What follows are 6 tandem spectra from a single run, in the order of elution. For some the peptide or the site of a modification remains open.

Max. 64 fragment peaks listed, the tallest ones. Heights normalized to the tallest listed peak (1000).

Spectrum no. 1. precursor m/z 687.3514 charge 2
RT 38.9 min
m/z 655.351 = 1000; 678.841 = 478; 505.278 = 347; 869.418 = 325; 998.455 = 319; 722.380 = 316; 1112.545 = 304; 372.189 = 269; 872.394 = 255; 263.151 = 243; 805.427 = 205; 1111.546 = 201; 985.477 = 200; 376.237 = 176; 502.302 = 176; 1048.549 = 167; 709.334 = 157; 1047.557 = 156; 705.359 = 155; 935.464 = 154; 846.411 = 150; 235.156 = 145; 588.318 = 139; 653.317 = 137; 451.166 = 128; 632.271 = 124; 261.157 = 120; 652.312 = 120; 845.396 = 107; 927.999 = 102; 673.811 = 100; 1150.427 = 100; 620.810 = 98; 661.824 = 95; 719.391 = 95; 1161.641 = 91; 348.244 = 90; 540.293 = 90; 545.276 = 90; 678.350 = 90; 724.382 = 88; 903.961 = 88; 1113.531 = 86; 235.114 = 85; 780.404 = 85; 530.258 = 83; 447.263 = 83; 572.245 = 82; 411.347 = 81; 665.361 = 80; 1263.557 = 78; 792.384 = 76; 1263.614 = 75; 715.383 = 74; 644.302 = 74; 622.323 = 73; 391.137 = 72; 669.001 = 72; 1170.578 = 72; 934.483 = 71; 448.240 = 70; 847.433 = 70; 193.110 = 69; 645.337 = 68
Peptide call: (fo)-HLIEMGYLQGGK - 0.60 or something else - 0.40
Annotation:
y3: 261.157
y4-NH3: 372.189
y5: 502.302
b5: 652.312
y6: 665.361
precursor-H2O^2: 678.350
precursor-NH3^2: 678.841
y7-NH3: 705.359
b6: 709.334
y7: 722.380
b7: 872.394
b8: 985.477
b9: 1113.531
b10: 1170.578

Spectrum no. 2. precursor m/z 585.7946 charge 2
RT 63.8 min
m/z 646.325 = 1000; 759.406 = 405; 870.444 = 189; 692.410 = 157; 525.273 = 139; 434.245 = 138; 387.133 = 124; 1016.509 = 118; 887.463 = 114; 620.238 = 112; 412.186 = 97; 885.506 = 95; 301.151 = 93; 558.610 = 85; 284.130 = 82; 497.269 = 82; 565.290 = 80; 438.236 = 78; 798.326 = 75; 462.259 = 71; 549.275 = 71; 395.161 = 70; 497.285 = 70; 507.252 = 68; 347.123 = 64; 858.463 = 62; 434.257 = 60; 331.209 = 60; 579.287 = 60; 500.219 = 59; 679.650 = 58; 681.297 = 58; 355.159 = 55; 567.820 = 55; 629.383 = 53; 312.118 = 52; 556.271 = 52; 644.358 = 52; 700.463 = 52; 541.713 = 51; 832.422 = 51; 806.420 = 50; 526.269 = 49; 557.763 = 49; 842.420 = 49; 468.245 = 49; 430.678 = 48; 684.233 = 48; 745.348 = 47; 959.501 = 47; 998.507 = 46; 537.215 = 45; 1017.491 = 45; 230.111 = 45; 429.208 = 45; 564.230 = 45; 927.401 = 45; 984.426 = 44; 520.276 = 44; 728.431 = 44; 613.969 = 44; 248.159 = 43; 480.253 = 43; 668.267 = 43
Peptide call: GPEQLPDC(pam)LK - 0.99
Error: -0.4 ppm
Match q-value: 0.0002
Stretches of unproven order: G1-P2, C8-K10
Annotation:
int. PDC(pam): 387.133
b4-NH3: 395.161
b4: 412.186
y3: 434.245
int. PEQL: 468.245
int. LPDC(pam): 500.219
b5-H2O: 507.252
b5: 525.273
y4: 549.275
y5: 646.325
y6: 759.406
y7-NH3: 870.444
y7: 887.463
y8-H2O: 998.507
y8: 1016.509

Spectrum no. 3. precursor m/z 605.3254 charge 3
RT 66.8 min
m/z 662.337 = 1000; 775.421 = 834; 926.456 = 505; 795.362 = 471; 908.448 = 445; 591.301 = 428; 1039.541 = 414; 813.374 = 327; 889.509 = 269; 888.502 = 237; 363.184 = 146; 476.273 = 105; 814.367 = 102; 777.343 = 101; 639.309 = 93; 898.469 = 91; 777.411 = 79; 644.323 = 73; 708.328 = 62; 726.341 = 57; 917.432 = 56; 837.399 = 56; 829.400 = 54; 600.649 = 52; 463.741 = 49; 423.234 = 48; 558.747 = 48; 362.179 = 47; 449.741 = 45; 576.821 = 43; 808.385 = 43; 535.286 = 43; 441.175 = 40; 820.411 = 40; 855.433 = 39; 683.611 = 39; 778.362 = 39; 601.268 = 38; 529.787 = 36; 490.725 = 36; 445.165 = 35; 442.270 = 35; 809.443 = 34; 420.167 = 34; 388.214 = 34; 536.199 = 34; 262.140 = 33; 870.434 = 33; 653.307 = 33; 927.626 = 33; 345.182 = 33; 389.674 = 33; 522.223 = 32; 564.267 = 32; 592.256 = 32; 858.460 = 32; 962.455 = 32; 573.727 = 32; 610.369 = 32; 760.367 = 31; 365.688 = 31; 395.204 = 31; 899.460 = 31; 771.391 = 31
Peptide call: ATIHTDSSLLLADITDK - 0.99
Error: +4.1 ppm
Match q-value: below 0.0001
Stretches of unproven order: A1-H4, T5-D6, D16-K17
Annotation:
y2: 262.140
y3-H2O: 345.182
y3: 363.184
y7^2: 388.214
b4: 423.234
int. HTDS: 441.175
y4: 476.273
b11^2: 576.821
y5: 591.301
b6: 639.309
y6-H2O: 644.323
y6: 662.337
b7-H2O: 708.328
b7: 726.341
y7: 775.421
b8-H2O: 795.362
b8: 813.374
y8: 888.502
y8 13C: 889.509
a9: 898.469
b9-H2O: 908.448
b9: 926.456
b10: 1039.541

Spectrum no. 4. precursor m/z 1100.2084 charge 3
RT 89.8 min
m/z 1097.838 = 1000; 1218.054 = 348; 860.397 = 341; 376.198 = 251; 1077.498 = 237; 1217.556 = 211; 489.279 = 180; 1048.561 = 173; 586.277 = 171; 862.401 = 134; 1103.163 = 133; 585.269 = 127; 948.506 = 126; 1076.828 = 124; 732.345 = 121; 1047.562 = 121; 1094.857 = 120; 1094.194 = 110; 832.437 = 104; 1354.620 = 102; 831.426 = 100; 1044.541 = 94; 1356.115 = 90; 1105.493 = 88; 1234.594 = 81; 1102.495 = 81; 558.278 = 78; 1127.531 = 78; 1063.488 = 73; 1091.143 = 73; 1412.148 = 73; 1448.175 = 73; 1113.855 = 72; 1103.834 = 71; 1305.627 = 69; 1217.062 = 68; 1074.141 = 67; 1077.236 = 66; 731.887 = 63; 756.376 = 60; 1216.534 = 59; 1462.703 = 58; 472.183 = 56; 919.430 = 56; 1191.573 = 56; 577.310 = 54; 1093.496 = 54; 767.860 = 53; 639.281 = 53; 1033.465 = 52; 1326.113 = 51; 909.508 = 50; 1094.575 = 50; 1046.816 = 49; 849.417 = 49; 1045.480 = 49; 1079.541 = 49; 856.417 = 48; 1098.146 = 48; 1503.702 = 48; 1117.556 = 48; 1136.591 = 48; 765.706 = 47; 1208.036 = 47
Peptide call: not identified

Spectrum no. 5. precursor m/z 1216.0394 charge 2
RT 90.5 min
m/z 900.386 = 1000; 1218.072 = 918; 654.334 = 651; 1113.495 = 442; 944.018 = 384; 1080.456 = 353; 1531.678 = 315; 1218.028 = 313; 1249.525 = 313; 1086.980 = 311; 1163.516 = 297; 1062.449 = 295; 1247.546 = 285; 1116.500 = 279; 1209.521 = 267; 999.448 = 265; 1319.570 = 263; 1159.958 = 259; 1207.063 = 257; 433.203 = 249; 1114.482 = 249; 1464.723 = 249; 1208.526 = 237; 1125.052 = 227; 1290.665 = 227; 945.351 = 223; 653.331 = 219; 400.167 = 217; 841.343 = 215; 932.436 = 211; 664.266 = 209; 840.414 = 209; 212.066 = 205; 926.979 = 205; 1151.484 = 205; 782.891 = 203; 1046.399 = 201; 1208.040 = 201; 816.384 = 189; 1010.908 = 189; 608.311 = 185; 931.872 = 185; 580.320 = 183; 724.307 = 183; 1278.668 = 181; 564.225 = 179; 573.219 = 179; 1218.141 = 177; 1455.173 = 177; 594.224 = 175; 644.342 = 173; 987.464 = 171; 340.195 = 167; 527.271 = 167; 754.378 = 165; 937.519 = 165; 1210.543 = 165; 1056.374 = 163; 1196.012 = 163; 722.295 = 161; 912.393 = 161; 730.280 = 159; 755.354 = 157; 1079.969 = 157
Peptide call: VYINYYDMNAANVGW(kyn)NNSTFA - 0.35 or something else - 0.65
Annotation:
b5: 653.331
b6: 816.384
y8: 900.386
y9: 999.448
b8: 1062.449
y10: 1113.495
b10: 1247.546
b13: 1531.678

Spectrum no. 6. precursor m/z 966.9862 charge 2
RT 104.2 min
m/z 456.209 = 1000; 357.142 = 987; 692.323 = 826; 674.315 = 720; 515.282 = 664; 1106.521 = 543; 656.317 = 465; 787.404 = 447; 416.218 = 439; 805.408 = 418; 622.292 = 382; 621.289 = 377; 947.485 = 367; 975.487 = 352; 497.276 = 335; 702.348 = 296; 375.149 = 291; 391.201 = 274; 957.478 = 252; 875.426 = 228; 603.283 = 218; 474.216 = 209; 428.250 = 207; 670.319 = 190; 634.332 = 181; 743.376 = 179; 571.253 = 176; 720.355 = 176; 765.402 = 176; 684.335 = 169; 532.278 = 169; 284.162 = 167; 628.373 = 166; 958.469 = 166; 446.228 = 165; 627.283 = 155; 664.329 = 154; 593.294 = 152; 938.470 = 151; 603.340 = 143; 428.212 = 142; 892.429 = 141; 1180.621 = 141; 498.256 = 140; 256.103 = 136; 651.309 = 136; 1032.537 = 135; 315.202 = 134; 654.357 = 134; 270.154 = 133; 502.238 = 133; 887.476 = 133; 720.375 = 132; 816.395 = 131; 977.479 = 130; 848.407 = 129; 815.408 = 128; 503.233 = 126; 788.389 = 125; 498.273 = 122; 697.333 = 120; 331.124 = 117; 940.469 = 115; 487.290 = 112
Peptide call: DSATVFALSTMISSIQVY - 0.90
Error: +1.5 ppm
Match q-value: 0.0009
Stretches of unproven order: D1-T4, M11-Y18
Annotation:
b4-H2O: 357.142
b4: 375.149
int. SIQV: 428.250
b5-H2O: 456.209
b5: 474.216
a6: 593.294
b6-H2O: 603.283
b6: 621.289
a7: 664.329
b7-H2O: 674.315
b7: 692.323
b8-H2O: 787.404
b8: 805.408
b9: 892.429
y8: 940.469
precursor-NH3^2: 958.469
b10-H2O: 975.487
b11-H2O: 1106.521

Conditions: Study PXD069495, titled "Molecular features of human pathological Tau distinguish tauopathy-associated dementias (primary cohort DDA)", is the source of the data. organism=Homo sapiens. The sample: material: cerebral cortex; clinical group: chronic traumatic encephalopathy; extract: sarkosyl-insoluble fraction. Proteolysis was carried out with trypsin. Measurements were performed with timsTOF Pro as the instrument.